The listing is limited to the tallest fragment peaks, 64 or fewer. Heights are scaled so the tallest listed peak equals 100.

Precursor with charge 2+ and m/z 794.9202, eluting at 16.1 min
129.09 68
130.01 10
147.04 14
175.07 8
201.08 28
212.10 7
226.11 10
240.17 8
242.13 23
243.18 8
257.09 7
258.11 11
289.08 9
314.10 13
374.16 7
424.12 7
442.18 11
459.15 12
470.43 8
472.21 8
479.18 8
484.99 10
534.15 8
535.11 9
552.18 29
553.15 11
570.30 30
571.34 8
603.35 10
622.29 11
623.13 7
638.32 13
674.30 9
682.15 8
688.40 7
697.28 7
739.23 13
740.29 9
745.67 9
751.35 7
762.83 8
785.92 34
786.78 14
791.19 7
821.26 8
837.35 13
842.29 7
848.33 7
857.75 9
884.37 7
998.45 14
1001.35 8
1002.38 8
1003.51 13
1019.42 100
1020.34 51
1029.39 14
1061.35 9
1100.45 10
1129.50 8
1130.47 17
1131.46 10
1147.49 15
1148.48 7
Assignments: {"y1 +K": 147.04, "y3 +NI": 374.16, "y5 +ND": 603.35, "y6 +A": 674.30, "y7 +F": 821.26, "y9 +PT": 1019.42, "y10 +Q": 1147.49, "y11++ +K": 638.32, "b2 +EA": 201.08, "b3 +L": 314.10, "b4 +K": 442.18, "b5 +Q": 570.30, "b10": 1100.45, "y1-H2O": 129.09, "y2-H2O": 242.13, "y4-NH3": 472.21, "y9-H2O": 1001.35, "y9-NH3": 1002.38, "y10-H2O": 1129.50, "y10-NH3": 1130.47, "b4-H2O": 424.12, "b5-H2O": 552.18, "b7-NH3": 751.35, "precursor-H2O++": 785.92, "b5 isotope": 571.34, "y9 isotope": 1020.34, "y10-NH3 isotope": 1131.46, "y10 isotope": 1148.48}
Ranked matches:
1. EALKQPTFANDNIK (0.99)
Elemental formula: C70H113N19O23
Calculated mass: 1587.8257 Da
Precursor mass error: +0.1 ppm
Intensity explained: 62%
Cleavages seen: 10 of 13
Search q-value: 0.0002
From protein: Ran GTPase-activating protein (RanGAP, Q9VIW3)
Residues: 571-584
Precursor neutral mass: 1587.826 Da
Stretches of unproven order: E1-A2, P6-T7, N12-I13

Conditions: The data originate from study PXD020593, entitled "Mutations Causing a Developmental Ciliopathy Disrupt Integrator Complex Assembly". The study covers Drosophila melanogaster and Homo sapiens. Enzyme: trypsin. Data were collected on Orbitrap Fusion. Fragment m/z values are accurate only to about 0.5.